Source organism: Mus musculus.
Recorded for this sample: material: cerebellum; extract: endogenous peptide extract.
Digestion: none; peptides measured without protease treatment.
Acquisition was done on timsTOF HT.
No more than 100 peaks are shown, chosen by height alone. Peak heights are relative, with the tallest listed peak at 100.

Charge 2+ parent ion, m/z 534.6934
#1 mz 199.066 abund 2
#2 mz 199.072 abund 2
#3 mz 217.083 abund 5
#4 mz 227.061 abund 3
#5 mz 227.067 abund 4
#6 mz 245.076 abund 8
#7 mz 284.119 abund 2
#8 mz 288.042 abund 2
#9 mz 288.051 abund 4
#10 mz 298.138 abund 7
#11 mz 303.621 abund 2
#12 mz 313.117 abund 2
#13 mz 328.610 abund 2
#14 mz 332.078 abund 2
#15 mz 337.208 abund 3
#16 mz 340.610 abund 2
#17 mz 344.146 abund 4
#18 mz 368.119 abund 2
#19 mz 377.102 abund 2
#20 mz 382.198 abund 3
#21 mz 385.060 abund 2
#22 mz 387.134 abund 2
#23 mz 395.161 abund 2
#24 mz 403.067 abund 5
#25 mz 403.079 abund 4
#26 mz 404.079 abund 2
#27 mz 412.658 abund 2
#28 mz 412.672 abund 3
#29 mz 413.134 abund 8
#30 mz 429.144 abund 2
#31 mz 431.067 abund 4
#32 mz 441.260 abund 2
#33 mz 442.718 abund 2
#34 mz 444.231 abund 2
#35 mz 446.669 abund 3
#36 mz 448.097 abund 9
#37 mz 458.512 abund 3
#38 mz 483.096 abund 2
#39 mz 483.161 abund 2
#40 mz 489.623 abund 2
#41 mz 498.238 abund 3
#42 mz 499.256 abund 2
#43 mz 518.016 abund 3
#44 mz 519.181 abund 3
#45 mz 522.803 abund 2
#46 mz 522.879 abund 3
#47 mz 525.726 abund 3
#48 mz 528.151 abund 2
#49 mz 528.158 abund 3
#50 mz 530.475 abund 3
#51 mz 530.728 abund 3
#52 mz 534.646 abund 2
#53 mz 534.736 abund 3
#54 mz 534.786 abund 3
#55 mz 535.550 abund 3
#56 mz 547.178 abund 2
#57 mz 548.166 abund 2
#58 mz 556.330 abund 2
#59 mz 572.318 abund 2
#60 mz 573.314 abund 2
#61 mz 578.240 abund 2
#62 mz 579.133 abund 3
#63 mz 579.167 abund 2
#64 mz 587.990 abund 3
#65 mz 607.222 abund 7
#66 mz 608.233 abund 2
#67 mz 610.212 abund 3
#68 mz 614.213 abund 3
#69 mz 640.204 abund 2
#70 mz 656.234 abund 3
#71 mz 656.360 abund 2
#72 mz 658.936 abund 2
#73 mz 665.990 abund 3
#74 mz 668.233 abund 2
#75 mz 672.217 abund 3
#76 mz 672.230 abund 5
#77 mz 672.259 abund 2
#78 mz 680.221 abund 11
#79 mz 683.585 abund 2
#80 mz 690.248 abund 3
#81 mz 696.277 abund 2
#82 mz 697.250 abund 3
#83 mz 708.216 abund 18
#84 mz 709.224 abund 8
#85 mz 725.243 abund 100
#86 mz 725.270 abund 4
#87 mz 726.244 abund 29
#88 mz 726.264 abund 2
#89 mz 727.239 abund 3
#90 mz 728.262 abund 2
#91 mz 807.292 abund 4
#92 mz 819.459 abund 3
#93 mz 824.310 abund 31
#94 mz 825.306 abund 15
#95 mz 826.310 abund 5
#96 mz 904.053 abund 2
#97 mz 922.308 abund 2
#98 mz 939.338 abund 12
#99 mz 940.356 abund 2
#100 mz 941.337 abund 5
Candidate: EDVDECSSGQ
Confidence: very likely
Molecular formula: C39H61N11O22S
Theoretical neutral mass: 1067.3713 Da
Explained intensity: 46%
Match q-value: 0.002
Protein: Adhesion G protein-coupled receptor E5 (Adgre5, Q9Z0M6)
Position in protein: 213-222
Organism: Mus musculus
Precursor neutral mass: 1067.372 Da
Stretches of unproven order: E5-G9
Labelled peaks:
217.083 a2+
227.067 b2-H2O+
245.076 b2+
344.146 b3+
610.212 y6+
708.216 y7-NH3+
709.224 y7-NH3+ 13C
725.243 y7+
726.244 y7+ 13C
807.292 y8-NH3+
824.310 y8+
922.308 b9+
939.338 y9+